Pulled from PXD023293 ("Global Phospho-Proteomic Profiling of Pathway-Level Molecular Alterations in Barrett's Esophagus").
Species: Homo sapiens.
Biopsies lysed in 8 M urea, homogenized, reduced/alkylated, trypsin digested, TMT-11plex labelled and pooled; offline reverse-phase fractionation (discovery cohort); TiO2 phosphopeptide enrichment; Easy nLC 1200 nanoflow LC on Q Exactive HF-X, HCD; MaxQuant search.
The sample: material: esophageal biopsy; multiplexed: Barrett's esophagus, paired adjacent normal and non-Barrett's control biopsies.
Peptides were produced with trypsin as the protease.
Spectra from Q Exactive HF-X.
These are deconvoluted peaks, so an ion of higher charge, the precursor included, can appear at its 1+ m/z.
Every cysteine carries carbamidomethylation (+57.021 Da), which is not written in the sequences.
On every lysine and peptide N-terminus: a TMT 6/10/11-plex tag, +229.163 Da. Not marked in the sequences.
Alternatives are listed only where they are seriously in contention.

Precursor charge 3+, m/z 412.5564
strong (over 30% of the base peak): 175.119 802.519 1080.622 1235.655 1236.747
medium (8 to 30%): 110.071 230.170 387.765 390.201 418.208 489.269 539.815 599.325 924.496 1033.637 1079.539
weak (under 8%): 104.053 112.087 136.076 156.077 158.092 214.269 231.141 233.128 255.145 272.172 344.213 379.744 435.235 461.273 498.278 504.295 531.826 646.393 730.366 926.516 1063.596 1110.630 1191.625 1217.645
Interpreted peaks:
mz,ion
1235.655,precursor
175.119,y1
230.170,tag ion
390.201,b1
489.269,b2
599.325,y5-NH3
272.172,y2
498.278,y4-NH3
104.053,immonium M
112.087,immonium R-NH3
730.366,y6-NH3
255.145,y2-NH3
158.092,y1-NH3
461.273,a2
Candidate: CVMTSRPR
Reliability: confident
Runners-up: n/a
Modifications: only the fixed ones; Theoretical neutral mass: 1234.6477 Da; Precursor error: -0.3 ppm; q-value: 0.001; Protein: Small ribosomal subunit protein uS14m (MRPS14, O60783); Protein's organism: Homo sapiens